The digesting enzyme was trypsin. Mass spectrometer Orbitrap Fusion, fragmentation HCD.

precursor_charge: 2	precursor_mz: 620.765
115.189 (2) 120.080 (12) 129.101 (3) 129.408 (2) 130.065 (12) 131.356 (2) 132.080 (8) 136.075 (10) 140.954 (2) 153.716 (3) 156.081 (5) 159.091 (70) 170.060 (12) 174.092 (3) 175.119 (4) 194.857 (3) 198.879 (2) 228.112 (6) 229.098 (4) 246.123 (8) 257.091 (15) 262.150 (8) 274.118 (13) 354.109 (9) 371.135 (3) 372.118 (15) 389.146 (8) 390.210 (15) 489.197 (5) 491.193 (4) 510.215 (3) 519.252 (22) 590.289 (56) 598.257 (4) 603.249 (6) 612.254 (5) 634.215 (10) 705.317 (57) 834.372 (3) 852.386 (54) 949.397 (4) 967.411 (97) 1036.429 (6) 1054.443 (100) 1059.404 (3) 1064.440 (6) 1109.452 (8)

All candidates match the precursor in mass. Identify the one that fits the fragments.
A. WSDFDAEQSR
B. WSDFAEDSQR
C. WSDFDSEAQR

WSDFDAEQSR, choice A.

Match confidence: very high, 99%
Interpreted peaks:
- 1054.443: y9
- 967.411: y8
- 159.091: immonium W
- 705.317: y6
- 590.289: y5
- 852.386: y7
- 519.252: y4
- 390.210: y3
- 274.118: b2
- 120.080: immonium F
- 246.123: a2
- 262.150: y2
- 389.146: b3
- 1036.429: y9-H2O
- 612.254: precursor-NH3 2+
- 175.119: y1
- 949.397: y8-H2O
- 371.135: b3-H2O
- 834.372: y7-H2O